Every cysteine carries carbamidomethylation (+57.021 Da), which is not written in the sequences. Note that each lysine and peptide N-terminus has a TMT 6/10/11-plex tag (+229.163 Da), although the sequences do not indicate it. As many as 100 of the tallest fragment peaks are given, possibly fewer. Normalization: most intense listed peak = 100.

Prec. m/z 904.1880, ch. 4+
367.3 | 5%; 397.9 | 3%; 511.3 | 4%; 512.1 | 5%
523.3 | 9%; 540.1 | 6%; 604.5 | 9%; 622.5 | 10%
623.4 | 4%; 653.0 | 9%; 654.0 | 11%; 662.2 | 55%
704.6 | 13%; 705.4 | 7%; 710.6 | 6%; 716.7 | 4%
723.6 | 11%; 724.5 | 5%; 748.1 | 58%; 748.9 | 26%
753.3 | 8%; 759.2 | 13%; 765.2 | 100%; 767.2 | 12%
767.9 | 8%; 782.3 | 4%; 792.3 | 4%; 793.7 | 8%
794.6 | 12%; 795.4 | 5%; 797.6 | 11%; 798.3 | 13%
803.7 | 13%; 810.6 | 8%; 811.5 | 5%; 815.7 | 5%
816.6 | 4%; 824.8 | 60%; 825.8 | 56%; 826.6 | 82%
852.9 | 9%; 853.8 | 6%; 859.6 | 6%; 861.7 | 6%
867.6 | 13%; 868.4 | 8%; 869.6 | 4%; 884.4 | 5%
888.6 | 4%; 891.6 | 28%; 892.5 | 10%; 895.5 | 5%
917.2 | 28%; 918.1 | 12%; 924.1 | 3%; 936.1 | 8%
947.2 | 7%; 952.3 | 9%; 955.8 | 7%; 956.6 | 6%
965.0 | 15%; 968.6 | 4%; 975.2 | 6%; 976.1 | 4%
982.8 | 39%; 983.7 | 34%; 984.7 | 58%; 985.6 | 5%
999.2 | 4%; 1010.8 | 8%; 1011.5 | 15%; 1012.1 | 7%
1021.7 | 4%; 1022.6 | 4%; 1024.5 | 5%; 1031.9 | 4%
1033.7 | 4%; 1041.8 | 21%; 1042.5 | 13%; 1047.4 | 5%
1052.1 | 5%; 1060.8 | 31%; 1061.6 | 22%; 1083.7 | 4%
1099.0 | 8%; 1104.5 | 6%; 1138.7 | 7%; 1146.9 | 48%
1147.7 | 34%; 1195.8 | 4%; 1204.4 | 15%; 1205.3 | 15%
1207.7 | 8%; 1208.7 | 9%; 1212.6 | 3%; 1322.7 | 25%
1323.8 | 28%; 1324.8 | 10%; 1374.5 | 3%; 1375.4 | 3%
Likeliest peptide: HGVVTSGPGGEDPLDGQMGVSTNSSSHPM[Oxidation]SSK 0.99
Modifications: oxidation on M29; Formula: C143[13C]8H243N41[15N]2O55S2; Theoretical neutral mass: 3612.7190 Da; Explained intensity: 41%; Bonds covered: 18 of 31; Species: Homo sapiens; Observed mass: 3612.723 Da; Order not fixed by the main ion series: G2-V3, P8-G9, G10-E11, P13-L14, G19-V20, N23-H27, P28-K32
Peaks accounted for:
824.8 b15^2+
748.1 y12^2+
662.2 b12^2+
1146.9 y20^2+
982.8 b18^2+
1060.8 b20^2+
917.2 b17^2+
891.6 y15^2+
1322.7 b12
1041.8 y18^2+
1204.4 y21^2+
704.6 y11^2+
867.6 b7
767.2 b14^2+
794.6 y5
723.6 b5
654.0 y10^2+
622.5 b4
604.5 b11^2+ or b4-H2O
523.3 b3
852.9 b16^2+
1207.7 b11
810.6 b6
868.4 b7 M+1
705.4 b5-H2O
795.4 y5 M+1
811.5 b6 M+1
724.5 b5 M+1
367.3 b1
1021.7 b9
623.4 b4 M+1

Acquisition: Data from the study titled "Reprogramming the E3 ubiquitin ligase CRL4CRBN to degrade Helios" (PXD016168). The sample analysed here came from Homo sapiens. The sample: run type: fraction series; strain: Jurkat; material: cells; health: T-cell acute lymphoblastic leukemia cell line; time: 4 hours; tmt channels: vehicle (DMSO) x3, ALV1 1 µM, ALV2 1 µM; fraction: 11. Proteolysis was carried out with trypsin. Fragmentation was carried out by CID, with Orbitrap Fusion Lumos as the instrument. Expect fragment mass errors of up to 0.5 m/z.